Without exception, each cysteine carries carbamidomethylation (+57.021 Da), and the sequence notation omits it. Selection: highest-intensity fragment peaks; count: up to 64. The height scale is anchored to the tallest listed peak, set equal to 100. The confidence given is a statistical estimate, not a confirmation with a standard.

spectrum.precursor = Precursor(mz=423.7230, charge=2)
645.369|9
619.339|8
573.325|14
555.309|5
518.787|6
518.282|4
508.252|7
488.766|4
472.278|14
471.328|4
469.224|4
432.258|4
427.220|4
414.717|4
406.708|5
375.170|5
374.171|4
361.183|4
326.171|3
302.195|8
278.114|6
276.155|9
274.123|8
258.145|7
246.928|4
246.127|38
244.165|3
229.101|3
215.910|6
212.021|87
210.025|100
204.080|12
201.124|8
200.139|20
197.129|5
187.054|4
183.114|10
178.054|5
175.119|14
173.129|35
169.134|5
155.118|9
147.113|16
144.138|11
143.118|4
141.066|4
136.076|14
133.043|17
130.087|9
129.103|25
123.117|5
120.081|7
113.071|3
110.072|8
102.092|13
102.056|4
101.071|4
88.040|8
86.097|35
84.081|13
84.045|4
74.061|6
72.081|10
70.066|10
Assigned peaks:
* 246.127 = a2
* 86.097 = immonium L/I
* 129.103 = y1-H2O
* 133.043 = a1
* 147.113 = y1
* 472.278 = y4
* 573.325 = y5
* 84.081 = immonium K-NH3
* 72.081 = immonium V
* 70.066 = immonium P
* 130.087 = y1-NH3
* 276.155 = y2
* 274.123 = b2
* 258.145 = y2-H2O
* 74.061 = immonium T
* 375.170 = b3
* 555.309 = y5-H2O
* 102.056 = immonium E
* 84.045 = immonium E-H2O
* 414.717 = precursor-H2O++
* 427.220 = TPVE internal
* 326.171 = PVE internal
Peptide matches:
  CLTPVEK (almost certain, 98%)
Mods: only the fixed ones
Monoisotopic mass: 845.4317 Da
Mass error: -0.3 ppm
Explained intensity: 35%
From protein: Molecular chaperones HSP70/HSC70, HSP70 superfamily (HSP, D7FK90)
Protein positions: 315-321
Precursor neutral mass: 845.431 Da
Stretches of unproven order: C1-L2, P4-V5

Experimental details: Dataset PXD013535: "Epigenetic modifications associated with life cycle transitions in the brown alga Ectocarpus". Sample organism: Ectocarpus siliculosus. The sample: strain: Ec32; material: histones from isolated nuclei; extract: acid-extracted histones, SDS-PAGE gel band, protease digest. Digest: trypsin. Mass spectrometer: Q Exactive HF-X. Fragmentation method: HCD.